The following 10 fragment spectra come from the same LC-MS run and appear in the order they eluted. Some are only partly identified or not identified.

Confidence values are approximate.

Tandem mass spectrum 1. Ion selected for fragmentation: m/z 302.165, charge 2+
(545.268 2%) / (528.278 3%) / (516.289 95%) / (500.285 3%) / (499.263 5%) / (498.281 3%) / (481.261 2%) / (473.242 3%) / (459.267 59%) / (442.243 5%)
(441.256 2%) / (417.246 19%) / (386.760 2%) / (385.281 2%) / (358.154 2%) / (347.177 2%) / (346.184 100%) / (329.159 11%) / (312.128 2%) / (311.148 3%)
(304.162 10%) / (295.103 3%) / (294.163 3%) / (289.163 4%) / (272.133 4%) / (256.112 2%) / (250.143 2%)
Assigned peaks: [(346.184, "y4+"), (516.289, "y6+"), (329.159, "y4-NH3+"), (499.263, "y6-NH3+"), (289.163, "y3+"), (272.133, "y3-NH3+")]
Putative peptide: SAVGGGR
Posterior probability: 45%
Also possible: something unlisted, probability 55%
Neutral mass: 602.315 Da

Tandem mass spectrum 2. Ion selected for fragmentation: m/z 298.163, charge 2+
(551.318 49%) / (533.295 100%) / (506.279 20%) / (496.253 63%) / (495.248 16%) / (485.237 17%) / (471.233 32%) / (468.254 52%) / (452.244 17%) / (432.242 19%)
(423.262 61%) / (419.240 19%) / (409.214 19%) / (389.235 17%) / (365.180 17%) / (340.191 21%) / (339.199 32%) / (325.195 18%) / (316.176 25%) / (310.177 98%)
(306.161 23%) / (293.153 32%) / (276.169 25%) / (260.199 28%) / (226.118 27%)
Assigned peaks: nothing assigned
Putative peptide: no peptide assigned
Neutral mass: 594.311 Da

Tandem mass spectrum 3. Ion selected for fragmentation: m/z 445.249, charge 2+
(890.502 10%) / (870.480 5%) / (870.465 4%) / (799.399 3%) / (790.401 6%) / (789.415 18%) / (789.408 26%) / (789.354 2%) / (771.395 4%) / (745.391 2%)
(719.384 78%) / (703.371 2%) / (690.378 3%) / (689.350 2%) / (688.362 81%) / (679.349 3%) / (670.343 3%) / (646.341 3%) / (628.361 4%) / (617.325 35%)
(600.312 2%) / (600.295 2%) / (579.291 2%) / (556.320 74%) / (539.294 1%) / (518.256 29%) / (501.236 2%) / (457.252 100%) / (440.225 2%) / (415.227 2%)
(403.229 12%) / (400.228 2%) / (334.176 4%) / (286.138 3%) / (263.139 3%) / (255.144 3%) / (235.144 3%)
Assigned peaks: [(457.252, "y4+"), (719.384, "y6+"), (556.320, "y5+"), (334.176, "b3+"), (235.144, "internal-YV-CO"), (263.139, "internal-YV"), (255.144, "y2-NH3+"), (400.228, "y3+"), (600.312, "b6-H2O+"), (440.225, "y4-NH3+"), (539.294, "y5-NH3+")]
Putative peptide: GLYVGQPR
Posterior probability: 45%
Also possible: GIYVGQPR, probability 45%
Neutral mass: 888.483 Da

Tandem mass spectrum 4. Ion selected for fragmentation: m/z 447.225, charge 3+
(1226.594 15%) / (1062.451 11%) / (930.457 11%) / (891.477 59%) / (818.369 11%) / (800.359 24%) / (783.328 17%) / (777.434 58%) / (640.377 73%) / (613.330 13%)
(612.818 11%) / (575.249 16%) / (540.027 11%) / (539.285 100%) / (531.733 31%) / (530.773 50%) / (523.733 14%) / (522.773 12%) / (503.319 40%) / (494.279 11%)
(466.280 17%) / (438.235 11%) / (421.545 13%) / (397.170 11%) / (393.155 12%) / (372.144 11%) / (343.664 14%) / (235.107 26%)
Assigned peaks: [(539.285, "y9++"), (640.377, "y6+"), (891.477, "y8+"), (777.434, "y7+"), (530.773, "y9-NH3++"), (503.319, "y5+"), (531.733, "b9-H2O++"), (235.107, "a2+"), (575.249, "internal-WNHH"), (612.818, "y10++"), (1062.451, "b9-H2O+")]
Putative peptide: DFWNHHGVSLK
Posterior probability: 99%
Also possible: nothing close
Modified residues: none
Neutral mass: 1338.653 Da

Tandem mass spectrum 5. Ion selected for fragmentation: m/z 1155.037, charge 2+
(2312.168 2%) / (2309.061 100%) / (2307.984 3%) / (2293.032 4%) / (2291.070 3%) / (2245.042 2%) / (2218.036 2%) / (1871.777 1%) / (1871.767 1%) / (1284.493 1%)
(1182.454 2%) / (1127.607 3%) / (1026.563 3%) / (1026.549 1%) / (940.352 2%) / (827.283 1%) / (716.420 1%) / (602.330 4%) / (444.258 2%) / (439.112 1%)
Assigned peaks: nothing assigned
Putative peptide: unidentified
Neutral mass: 2308.059 Da

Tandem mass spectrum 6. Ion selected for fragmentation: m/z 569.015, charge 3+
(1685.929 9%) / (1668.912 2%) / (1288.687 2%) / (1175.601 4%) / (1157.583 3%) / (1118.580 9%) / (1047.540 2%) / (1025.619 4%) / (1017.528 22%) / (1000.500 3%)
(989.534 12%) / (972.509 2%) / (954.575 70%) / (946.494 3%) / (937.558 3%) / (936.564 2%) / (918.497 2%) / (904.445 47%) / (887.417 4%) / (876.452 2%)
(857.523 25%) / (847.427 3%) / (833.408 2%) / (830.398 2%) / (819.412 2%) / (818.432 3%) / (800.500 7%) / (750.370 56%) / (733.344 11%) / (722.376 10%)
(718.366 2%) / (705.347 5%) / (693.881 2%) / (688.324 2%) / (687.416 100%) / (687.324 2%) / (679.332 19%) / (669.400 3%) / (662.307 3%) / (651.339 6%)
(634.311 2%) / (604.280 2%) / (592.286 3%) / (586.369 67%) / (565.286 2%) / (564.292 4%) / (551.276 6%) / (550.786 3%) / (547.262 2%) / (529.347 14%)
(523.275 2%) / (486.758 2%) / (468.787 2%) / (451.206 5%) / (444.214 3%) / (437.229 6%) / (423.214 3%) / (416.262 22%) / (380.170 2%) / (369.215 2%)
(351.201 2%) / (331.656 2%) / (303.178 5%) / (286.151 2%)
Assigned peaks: nothing assigned
Putative peptide: no confident match
Neutral mass: 1704.023 Da
Part of the spectrum fits: WLHNQAPGITGLIQR (3+, m/z 568.65): y2+ 303.178, y3+ 416.262, b3+ 437.229, y4+ 529.347, b4+ 551.276, y5+ 586.369, b5+ 679.332, y6+ 687.416, b6+ 750.370, y7+ 800.500, y8+ 857.523, b8+ 904.445, y9+ 954.575, b9+ 1017.528, b10+ 1118.580, b11+ 1175.601, b12+ 1288.687

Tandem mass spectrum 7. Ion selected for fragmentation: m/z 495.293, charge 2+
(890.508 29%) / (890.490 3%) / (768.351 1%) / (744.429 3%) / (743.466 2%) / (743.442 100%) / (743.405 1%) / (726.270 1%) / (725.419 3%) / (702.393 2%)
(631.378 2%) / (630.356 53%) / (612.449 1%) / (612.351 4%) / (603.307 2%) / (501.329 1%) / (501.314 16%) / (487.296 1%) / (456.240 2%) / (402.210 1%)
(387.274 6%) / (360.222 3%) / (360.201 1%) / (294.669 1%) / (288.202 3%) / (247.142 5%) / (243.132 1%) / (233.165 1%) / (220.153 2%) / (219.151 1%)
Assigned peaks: [(743.442, "y7+"), (630.356, "y6+"), (890.508, "y8+"), (247.142, "b2+"), (612.351, "y6-H2O+"), (360.222, "b3+"), (725.419, "y7-H2O+"), (219.151, "a2+")]
Putative peptide: VFIPKSNGK
Posterior probability: 70%
Also possible: something unlisted, probability 30%
Neutral mass: 988.571 Da

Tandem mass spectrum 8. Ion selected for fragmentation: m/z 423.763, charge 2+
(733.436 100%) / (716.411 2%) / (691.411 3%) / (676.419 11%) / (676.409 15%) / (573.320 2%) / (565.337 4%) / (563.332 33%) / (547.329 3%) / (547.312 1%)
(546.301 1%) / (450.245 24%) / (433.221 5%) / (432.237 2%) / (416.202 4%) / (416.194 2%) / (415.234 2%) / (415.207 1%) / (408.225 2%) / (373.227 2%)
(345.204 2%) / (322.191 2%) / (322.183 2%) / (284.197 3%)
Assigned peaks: [(733.436, "y6+"), (563.332, "y4+"), (450.245, "y3+"), (676.419, "y5+"), (433.221, "y3-NH3+"), (284.197, "b3+"), (322.191, "y2+"), (716.411, "y6-NH3+"), (432.237, "y3-H2O+"), (546.301, "y4-NH3+")]
Putative peptide: LGLIQFR
Posterior probability: 98%
Also possible: nothing close
Modified residues: none
Neutral mass: 845.511 Da

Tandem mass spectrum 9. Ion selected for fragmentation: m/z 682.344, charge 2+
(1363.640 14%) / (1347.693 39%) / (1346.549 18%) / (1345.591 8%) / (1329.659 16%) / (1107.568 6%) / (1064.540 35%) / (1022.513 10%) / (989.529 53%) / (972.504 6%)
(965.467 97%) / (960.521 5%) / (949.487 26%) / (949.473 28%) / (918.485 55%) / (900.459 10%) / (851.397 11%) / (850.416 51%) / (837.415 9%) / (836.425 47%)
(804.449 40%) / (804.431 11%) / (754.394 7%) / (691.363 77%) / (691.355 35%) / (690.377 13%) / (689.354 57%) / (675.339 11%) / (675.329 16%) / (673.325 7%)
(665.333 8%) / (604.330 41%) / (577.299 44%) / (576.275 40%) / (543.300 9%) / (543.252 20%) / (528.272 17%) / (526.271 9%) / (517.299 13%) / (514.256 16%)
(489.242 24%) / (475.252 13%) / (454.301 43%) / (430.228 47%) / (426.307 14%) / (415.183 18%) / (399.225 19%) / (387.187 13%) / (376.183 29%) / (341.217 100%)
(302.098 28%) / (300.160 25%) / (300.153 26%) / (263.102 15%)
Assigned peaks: [(965.467, "y8+"), (689.354, "y6+"), (836.425, "y7+"), (576.275, "y5+"), (1064.540, "y9+"), (300.153, "b3+"), (489.242, "y4+"), (399.225, "b4+"), (528.272, "b5+"), (387.187, "internal-LSGE"), (675.339, "b6+")]
Putative peptide: DLAVEFLSGEQR
Posterior probability: 90%
Also possible: nothing close
Modified residues: none
Neutral mass: 1362.673 Da

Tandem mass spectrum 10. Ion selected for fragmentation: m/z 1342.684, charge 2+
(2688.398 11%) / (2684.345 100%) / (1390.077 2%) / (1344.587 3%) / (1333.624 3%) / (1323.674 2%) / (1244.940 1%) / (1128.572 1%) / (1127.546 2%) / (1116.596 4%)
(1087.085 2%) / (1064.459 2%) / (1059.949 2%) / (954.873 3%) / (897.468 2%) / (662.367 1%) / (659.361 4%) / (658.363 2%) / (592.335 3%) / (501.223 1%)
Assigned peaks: nothing assigned
Putative peptide: no peptide assigned
Neutral mass: 2683.353 Da

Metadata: The digest was prepared with trypsin. Instrument = timsTOF HT.